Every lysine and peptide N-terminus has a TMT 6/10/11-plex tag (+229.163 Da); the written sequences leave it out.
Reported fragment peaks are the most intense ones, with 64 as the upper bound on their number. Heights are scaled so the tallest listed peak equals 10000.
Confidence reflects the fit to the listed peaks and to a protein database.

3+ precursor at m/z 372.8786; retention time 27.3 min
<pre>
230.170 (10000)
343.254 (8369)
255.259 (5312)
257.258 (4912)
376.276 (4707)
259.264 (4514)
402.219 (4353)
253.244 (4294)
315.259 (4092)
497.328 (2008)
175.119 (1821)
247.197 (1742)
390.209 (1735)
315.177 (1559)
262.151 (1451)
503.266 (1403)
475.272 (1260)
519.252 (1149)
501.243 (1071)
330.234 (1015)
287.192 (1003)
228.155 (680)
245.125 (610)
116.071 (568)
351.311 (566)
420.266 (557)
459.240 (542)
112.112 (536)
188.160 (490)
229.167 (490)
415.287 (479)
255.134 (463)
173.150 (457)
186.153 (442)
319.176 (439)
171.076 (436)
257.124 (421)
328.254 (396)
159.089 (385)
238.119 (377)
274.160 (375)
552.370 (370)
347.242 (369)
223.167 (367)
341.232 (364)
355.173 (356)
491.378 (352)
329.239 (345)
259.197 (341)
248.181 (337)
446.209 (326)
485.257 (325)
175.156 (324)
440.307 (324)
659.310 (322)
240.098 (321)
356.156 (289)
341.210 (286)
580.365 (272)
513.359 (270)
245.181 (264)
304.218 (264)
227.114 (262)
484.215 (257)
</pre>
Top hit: IPGTEQSR, firm
Modifications: only the fixed ones; Molecular formula: C44[13C]4H82N13[15N]O16; Error: +0.2 ppm; Matched intensity: 39%; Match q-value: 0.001; Observed mass: 1115.614 Da; Order taken from the database: none
Labelled peaks: y1 (175.12) | cleaved tag (230.17) | y2-NH3 (245.13) | y2 (262.15) | a1 (315.26) | b1 (343.25) | y3 (390.21) | b2 (440.31) | b3 (497.33) | y4-H2O (501.24) | y4 (519.25) | b4-H2O (580.37) | y6-H2O (659.31)

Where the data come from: The sample under study is from Lathyrus oleraceus subsp. oleraceus. Recorded for this sample: material: seed protein isolate. Enzymatic digestion was performed using trypsin. Note that the instrument was Q Exactive.